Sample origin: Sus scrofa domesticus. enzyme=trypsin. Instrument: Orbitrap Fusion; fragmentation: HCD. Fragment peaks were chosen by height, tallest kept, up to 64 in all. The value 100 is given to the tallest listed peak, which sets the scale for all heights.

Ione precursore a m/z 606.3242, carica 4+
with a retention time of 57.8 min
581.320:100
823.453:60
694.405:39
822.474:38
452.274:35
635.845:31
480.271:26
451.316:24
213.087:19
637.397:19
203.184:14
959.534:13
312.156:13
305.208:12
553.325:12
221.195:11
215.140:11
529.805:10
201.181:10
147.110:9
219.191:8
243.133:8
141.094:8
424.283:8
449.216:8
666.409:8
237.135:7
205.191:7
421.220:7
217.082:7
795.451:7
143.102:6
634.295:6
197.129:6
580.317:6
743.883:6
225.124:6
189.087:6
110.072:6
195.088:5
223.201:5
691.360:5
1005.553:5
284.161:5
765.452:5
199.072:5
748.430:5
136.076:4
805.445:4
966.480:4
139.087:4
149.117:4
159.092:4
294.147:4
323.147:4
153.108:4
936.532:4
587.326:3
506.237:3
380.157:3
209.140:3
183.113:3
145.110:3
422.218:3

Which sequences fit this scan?
[+304.2054]-FEIELSEPDVHGQWK[+304.2054] - 0.99

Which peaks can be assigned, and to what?
Imm-H at 110.072, Imm-W at 159.092, int(SE-CO) at 189.087, int(HG) at 195.088, int(SE-H2O) at 199.072, int(VH-CO) at 209.140, int(PD) at 213.087, int(EI-CO) at 215.140, int(SE) at 217.082, int(EI-H2O) at 225.124, int(VH) at 237.135, int(EI) at 243.133, int(PDV) at 312.156, int(HGQ) at 323.147, a1 at 424.283, int(PDVH) at 449.216, y1 at 451.316, b1 at 452.274, y5 2+ at 480.271, int(PDVHG) at 506.237, y6 2+ at 529.805, a2 at 553.325, b2 at 581.320, y7 2+ at 587.326, int(PDVHGQ) at 634.295, y8 2+ at 635.845, y2 at 637.397, a3 at 666.409, y9-H2O 2+ at 691.360, b3 at 694.405, y10 2+ at 743.883, y3-NH3 at 748.430, y3 at 765.452, a4 at 795.451, b4-H2O at 805.445, y4 at 822.474, b4 at 823.453, b5 at 936.532, y5 at 959.534, b6-H2O at 1005.553

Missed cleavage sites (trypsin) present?
No.

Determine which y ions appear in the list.
y1, y2, y3, y4, y5, y6, y7, y8 and y10.

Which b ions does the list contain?
b1, b2, b3, b4 and b5.

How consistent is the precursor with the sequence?
Error -4.7 ppm vs. calculated m/z 606.3270.